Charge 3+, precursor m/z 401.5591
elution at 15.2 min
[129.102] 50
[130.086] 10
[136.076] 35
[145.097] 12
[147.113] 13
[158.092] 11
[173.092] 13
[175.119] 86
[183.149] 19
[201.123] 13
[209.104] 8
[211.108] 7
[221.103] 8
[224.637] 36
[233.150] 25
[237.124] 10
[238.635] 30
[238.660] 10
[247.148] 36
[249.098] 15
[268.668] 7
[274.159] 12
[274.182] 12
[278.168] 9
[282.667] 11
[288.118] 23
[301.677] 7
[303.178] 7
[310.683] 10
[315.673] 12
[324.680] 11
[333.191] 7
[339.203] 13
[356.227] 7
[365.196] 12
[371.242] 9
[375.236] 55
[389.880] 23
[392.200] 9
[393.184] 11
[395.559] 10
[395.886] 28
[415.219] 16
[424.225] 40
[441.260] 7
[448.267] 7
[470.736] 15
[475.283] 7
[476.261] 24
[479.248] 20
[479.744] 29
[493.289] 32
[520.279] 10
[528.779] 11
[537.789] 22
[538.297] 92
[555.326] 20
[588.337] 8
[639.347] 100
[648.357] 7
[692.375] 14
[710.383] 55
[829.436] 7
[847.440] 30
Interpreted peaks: 175.119 is y1 | 375.236 is y3 | 538.297 is y4 | 639.347 is y5 | 710.383 is y6 | 847.440 is y7 | 424.225 is y7++ | 537.789 is y9++ | 356.227 is b3 | 493.289 is b4 | 247.148 is b4++ | 282.667 is b5++ | 333.191 is b6++ | 158.092 is y1-NH3 | 692.375 is y6-H2O | 829.436 is y7-H2O | 415.219 is y7-H2O++ | 479.248 is y8-H2O++ | 479.744 is y8-NH3++ | 528.779 is y9-H2O++ | 339.203 is b3-NH3 | 476.261 is b4-NH3 | 238.635 is b4-NH3++ | 324.680 is b6-NH3++ | 395.559 is precursor-H2O+++ | 395.886 is precursor-NH3+++ | 145.097 is internal-AT-CO | 173.092 is internal-AT | 201.123 is internal-TV | 209.104 is internal-HA | 365.196 is internal-VQH | 136.076 is imm. Y
Suggested sequence: KVQHATYTVR
ID confidence: 99%
Runners-up: none in contention
PTMs: none
Calculated mass: 1201.6568 Da
Precursor error: -1.1 ppm
Intensity explained: 67%
Protein's organism: Dicentrarchus labrax
Order not fixed by the main ion series: V2-Q3, T8-V9

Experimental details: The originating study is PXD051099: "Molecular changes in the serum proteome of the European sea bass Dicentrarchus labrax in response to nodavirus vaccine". Taxonomy: Dicentrarchus labrax. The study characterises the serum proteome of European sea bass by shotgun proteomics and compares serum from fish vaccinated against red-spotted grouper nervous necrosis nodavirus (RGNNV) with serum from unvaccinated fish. The sample: material: blood serum. Digest: trypsin. MS used: Orbitrap Exploris 480.